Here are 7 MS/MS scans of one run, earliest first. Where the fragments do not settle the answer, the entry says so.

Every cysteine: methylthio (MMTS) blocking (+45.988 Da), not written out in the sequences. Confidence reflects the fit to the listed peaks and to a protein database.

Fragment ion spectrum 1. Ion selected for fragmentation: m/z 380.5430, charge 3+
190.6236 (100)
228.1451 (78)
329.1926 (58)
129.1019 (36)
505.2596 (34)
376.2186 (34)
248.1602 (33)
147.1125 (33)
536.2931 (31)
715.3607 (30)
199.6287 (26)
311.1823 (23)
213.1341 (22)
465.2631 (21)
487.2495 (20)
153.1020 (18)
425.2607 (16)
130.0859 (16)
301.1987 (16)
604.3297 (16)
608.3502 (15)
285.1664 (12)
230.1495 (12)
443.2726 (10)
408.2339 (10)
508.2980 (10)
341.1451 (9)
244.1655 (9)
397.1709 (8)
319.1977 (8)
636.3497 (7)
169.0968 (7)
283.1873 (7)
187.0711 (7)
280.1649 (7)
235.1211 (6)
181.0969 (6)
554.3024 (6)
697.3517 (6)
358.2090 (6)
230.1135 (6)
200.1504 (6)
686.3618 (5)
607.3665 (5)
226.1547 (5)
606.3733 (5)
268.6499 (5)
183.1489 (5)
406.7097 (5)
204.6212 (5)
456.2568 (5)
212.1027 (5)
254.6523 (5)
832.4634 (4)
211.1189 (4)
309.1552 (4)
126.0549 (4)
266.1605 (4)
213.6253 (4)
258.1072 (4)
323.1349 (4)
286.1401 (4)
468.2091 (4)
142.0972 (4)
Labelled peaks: none made
Suggested sequence: no confident match

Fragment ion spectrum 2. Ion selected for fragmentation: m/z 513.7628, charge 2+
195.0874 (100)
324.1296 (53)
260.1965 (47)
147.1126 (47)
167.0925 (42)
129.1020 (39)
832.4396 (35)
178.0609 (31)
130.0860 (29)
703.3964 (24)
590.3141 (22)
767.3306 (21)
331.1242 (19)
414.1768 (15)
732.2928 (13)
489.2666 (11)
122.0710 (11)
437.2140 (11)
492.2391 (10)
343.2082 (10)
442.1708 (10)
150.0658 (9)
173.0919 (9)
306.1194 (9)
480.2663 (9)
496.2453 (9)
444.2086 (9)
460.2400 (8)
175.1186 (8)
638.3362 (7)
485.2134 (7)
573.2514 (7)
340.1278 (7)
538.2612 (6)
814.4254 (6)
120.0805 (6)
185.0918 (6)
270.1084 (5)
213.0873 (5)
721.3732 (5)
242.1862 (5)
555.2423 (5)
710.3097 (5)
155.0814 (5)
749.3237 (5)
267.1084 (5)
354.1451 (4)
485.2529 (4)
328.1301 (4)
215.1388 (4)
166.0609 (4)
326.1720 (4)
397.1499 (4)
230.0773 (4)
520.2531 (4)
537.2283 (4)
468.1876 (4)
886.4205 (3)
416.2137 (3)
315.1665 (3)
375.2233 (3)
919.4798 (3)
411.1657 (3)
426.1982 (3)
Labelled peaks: 147.1126 [y1 +K], 260.1965 [y2 +I], 375.2233 [y3 +D], 489.2666 [y5 +GG], 590.3141 [y6 +T], 703.3964 [y7 +L], 832.4396 [y8 +E], 485.2529 [y9++ +H], 195.0874 [b2 +GH], 324.1296 [b3 +E], 437.2140 [b4 +L], 538.2612 [b5 +T], 767.3306 [b8 +GGD], 129.1020 [y1-H2O], 130.0860 [y1-NH3], 242.1862 [y2-H2O], 814.4254 [y8-H2O], 306.1194 [b3-H2O], 520.2531 [b5-H2O], 749.3237 [b8-H2O], 167.0925 [a2], 215.1388 [int(LT)], 230.0773 [int(GGD)], 267.1084 [int(HE)], 331.1242 [int(TGGD)]
Suggested sequence: GHELTGGDIK - 99%

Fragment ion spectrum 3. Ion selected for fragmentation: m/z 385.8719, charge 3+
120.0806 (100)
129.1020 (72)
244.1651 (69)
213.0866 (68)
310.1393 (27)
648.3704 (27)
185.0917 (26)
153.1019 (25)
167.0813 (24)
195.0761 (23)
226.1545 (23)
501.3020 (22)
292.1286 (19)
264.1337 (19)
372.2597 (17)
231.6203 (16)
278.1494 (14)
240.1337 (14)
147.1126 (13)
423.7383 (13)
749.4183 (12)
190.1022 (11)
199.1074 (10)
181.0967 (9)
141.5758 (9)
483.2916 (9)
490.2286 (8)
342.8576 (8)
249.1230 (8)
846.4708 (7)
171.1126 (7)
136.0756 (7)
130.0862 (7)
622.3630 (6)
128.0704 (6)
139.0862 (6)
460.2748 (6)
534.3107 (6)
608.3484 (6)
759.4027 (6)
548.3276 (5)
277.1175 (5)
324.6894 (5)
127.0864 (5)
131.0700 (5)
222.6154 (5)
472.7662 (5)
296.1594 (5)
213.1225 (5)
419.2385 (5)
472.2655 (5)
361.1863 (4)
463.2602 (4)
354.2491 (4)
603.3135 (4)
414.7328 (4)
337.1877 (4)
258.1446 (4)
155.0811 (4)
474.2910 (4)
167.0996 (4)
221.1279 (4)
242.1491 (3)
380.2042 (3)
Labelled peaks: 147.1126 [y1 +K], 244.1651 [y2 +P], 372.2597 [y3 +K], 501.3020 [y4 +E], 648.3704 [y5 +F], 324.6894 [y5++], 749.4183 [y6 +T], 846.4708 [y7 +P], 423.7383 [y7++], 472.2655 [y8++ +P], 213.0866 [b2 +(+26)-EG], 310.1393 [b3 +P], 129.1020 [y1-H2O], 130.0862 [y1-NH3], 226.1545 [y2-H2O], 354.2491 [y3-H2O], 483.2916 [y4-H2O], 242.1491 [y4-H2O++], 414.7328 [y7-H2O++], 463.2602 [y8-H2O++], 195.0761 [b2-H2O], 292.1286 [b3-H2O], 490.2286 [b5-H2O], 128.0704 [a1], 185.0917 [a2], 127.0864 [int(GP-CO)], 155.0811 [int(GP)], 171.1126 [int(PT-CO)], 181.0967 [int(PT-H2O)], 199.1074 [int(PT)], 221.1279 [int(TF-CO)], 240.1337 [int(EK-H2O)], 249.1230 [int(TF)], 258.1446 [int(EK)], 277.1175 [int(FE)], 278.1494 [int(PPT-H2O)], 296.1594 [int(PPT)], 603.3135 [int(PTFEK)], 120.0806 [immonium F], 472.7662 [y8++ isotope]
Suggested sequence: (+26)-EGPPTFEKPK - 60%

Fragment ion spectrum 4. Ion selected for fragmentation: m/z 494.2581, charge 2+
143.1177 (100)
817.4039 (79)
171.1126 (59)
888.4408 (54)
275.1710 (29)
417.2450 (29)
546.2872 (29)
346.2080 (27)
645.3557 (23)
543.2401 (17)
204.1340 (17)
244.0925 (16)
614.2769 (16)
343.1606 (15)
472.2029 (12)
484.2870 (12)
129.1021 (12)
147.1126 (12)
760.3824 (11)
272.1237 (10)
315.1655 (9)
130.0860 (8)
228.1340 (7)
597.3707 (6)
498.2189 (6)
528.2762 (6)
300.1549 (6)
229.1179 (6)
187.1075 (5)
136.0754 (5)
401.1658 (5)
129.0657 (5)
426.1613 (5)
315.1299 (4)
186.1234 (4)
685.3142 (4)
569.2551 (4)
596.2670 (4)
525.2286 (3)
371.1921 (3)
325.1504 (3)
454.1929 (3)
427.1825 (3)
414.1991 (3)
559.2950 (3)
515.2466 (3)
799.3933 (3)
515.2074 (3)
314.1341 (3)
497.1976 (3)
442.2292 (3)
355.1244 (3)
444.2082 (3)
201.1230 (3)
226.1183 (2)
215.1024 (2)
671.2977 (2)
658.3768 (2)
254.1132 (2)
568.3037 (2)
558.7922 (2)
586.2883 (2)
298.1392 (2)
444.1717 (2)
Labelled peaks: 147.1126 [y1 +K], 204.1340 [y2 +G], 275.1710 [y3 +A], 346.2080 [y4 +A], 417.2450 [y5 +A], 546.2872 [y6 +E], 645.3557 [y7 +V], 760.3824 [y8 +D], 817.4039 [y9 +G], 888.4408 [y10 +A], 171.1126 [b2 +VA], 228.1340 [b3 +G], 343.1606 [b4 +D], 442.2292 [b5 +V], 129.1021 [y1-H2O], 130.0860 [y1-NH3], 186.1234 [y2-H2O], 187.1075 [y2-NH3], 528.2762 [y6-H2O], 799.3933 [y9-H2O], 325.1504 [b4-H2O], 143.1177 [a2], 315.1655 [a4], 129.0657 [int(AG)], 201.1230 [int(VE-CO)], 215.1024 [int(DV)], 229.1179 [int(VE)], 244.0925 [int(AGD)], 272.1237 [int(GDV)], 300.1549 [int(VEA)], 371.1921 [int(VEAA)], 401.1658 [int(GDVE)]
Suggested sequence: VAGDVEAAAGK - 99%

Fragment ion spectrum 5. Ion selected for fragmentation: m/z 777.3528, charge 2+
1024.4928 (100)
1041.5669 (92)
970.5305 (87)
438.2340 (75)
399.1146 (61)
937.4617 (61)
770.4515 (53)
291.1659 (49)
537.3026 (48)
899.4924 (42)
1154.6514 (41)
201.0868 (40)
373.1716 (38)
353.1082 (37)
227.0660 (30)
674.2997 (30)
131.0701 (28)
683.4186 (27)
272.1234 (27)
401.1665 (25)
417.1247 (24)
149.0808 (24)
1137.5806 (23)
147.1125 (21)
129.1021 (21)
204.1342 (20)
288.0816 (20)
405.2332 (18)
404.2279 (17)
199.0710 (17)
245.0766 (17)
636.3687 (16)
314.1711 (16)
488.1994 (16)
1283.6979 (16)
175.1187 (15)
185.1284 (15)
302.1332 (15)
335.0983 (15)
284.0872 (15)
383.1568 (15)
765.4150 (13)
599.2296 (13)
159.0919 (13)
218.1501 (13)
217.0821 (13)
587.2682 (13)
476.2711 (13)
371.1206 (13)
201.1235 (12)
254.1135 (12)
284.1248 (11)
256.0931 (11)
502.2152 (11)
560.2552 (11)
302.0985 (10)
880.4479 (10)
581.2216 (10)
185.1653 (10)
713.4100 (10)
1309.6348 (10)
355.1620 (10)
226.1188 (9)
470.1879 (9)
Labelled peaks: 147.1125 [y1 +K], 204.1342 [y2 +G], 291.1659 [y3 +S], 438.2340 [y4 +F], 537.3026 [y5 +V], 636.3687 [y6 +V], 765.4150 [y7 +E], 880.4479 [y8 +D], 937.4617 [y9 +G], 1024.4928 [y10 +S], 1137.5806 [y11 +L], 1309.6348 [y13 +GD], 245.0766 [b2 +EN(deam)], 302.0985 [b3 +G], 417.1247 [b4 +D], 129.1021 [y1-H2O], 227.0660 [b2-H2O], 284.0872 [b3-H2O], 399.1146 [b4-H2O], 599.2296 [b6-H2O], 217.0821 [a2], 288.0816 [int(N(deam)GD)], 373.1716 [int(GDLS)], 401.1665 [int(N(deam)GDL)]
Suggested sequence: EN(deam)GDLSGDEVVFSGK - 95%

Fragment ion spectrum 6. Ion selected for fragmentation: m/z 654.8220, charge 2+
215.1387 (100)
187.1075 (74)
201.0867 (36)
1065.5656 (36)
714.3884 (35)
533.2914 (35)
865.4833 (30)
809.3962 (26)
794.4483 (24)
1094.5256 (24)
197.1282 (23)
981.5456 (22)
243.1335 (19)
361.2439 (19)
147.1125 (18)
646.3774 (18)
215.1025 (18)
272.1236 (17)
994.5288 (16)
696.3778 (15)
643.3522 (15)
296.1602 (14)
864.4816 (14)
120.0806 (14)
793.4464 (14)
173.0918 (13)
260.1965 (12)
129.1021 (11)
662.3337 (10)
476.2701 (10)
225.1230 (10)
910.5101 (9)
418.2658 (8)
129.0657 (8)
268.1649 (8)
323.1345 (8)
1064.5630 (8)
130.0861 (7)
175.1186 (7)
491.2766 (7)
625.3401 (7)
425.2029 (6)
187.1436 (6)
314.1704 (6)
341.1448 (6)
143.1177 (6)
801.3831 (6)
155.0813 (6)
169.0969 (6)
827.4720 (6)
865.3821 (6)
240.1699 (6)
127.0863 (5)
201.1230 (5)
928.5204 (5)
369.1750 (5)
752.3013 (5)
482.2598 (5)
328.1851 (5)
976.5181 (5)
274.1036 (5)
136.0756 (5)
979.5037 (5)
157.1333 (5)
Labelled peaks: 147.1125 [y1 +K], 260.1965 [y2 +L], 418.2658 [y4 +SA], 533.2914 [y5 +D], 662.3337 [y6 +E], 809.3962 [y7 +F], 979.5037 [y9 +GI], 1094.5256 [y10 +N(deam)], 215.1025 [b2 +DV], 129.1021 [y1-H2O], 130.0861 [y1-NH3], 187.1075 [a2], 272.1236 [int(VN(deam)G)], 274.1036 [int(DSA)], 120.0806 [immonium F]
Suggested sequence: DVN(deam)GIFEDSALK - 90%

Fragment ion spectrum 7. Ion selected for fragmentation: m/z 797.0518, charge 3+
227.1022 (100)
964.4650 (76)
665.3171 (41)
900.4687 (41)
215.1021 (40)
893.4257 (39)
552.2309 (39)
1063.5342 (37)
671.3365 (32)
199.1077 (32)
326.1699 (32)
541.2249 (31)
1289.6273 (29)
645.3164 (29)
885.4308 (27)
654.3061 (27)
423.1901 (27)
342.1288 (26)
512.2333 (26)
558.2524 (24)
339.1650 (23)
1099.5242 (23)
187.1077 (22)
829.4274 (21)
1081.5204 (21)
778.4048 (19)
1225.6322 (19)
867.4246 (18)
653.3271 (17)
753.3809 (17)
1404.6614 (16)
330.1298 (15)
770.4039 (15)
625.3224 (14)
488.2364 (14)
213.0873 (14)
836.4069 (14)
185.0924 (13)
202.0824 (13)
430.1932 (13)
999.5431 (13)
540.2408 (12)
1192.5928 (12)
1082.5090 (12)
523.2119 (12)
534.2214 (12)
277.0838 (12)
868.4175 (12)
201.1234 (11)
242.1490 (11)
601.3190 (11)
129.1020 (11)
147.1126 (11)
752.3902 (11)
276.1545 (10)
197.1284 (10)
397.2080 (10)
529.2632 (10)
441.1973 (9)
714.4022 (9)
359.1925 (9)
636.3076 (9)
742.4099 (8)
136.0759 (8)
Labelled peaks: 147.1126 [y1 +K], 276.1545 [y2 +E], 423.1901 [y3 +M(ox)], 552.2309 [y4 +E], 665.3171 [y5 +I], 778.4048 [y6 +I], 893.4257 [y7 +D], 964.4650 [y8 +A], 1063.5342 [y9 +V], 1289.6273 [y11 +PE], 645.3164 [y11++], 1404.6614 [y12 +D], 242.1490 [b2 +QL], 558.2524 [b5 +NSD], 671.3365 [b6 +L], 770.4039 [b7 +V], 885.4308 [b8 +D], 1099.5242 [b10 +VD], 129.1020 [y1-H2O], 359.1925 [y3-CH4SO], 488.2364 [y4-CH4SO], 534.2214 [y4-H2O], 601.3190 [y5-CH4SO], 714.4022 [y6-CH4SO], 829.4274 [y7-CH4SO], 900.4687 [y8-CH4SO], 1225.6322 [y11-CH4SO], 636.3076 [y11-H2O++], 339.1650 [b3-NH3], 540.2408 [b5-H2O], 541.2249 [b5-NH3], 653.3271 [b6-H2O], 654.3061 [b6-NH3], 752.3902 [b7-H2O], 753.3809 [b7-NH3], 867.4246 [b8-H2O], 1081.5204 [b10-H2O], 1082.5090 [b10-NH3], 742.4099 [a7], 185.0924 [int(DP-CO)], 187.1077 [int(VD-CO)], 199.1077 [int(PE-CO)], 202.0824 [int(NS)], 213.0873 [int(DP)], 215.1021 [int(VD)], 227.1022 [int(PE)], 277.0838 [int(EM(ox))], 326.1699 [int(PEV)], 330.1298 [int(DVD)], 342.1288 [int(DPE)], 397.2080 [int(PEVA)], 430.1932 [int(LNSD)], 441.1973 [int(VDPE)], 512.2333 [int(PEVAD)], 625.3224 [int(PEVADI)]
Suggested sequence: QLNSDLVDVDPEVADIIEM(ox)EK at M+1 - 99%

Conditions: The sample under study is from Marchantia polymorpha. Protein digestion was performed with trypsin. Note that the data were acquired on Orbitrap Exploris 480 with HCD fragmentation.